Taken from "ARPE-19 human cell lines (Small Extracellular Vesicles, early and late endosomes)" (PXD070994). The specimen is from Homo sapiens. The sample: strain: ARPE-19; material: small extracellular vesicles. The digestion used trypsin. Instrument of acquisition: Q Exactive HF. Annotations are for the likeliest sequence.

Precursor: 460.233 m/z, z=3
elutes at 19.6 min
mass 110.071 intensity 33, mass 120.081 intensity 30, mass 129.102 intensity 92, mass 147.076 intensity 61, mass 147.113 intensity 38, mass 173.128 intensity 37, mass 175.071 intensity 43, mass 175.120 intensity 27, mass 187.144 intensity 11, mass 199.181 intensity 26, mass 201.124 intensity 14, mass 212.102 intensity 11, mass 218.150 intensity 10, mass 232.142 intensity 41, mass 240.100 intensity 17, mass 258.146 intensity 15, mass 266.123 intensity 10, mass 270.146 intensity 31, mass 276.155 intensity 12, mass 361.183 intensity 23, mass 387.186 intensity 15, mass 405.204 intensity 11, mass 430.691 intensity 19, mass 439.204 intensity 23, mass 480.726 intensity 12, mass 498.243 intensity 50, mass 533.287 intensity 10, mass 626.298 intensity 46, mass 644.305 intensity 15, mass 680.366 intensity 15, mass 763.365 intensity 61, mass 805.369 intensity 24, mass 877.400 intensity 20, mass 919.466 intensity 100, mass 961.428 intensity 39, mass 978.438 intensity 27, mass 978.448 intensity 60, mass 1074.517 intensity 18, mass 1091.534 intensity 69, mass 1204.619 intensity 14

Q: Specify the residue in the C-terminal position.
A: Residue: arginine (R).

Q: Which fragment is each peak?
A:
y1: 175.120
y2: 232.142
y3: 361.183
y4: 498.243
y5: 626.298
y6: 763.365
y7: 877.400
y7²⁺: 439.204
y8: 978.448
y9: 1091.534
y10: 1204.619
b2: 175.071
y7-NH3²⁺: 430.691
y8-NH3: 961.428
y8-H2O²⁺: 480.726
y9-NH3: 1074.517
b3-H2O: 270.146
a2: 147.076
SL-CO internal: 173.128
SL internal: 201.124
HQ internal: 266.123
immonium H: 110.071

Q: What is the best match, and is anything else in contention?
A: SSLLTNHQHEGR
Reliability: 99%
Alternative assignments: nothing close

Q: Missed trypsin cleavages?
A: There are none.

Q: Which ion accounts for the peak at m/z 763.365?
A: Peak at m/z 763.365, assigned y6: the last 6 residues (HQHEGR), charge 1+.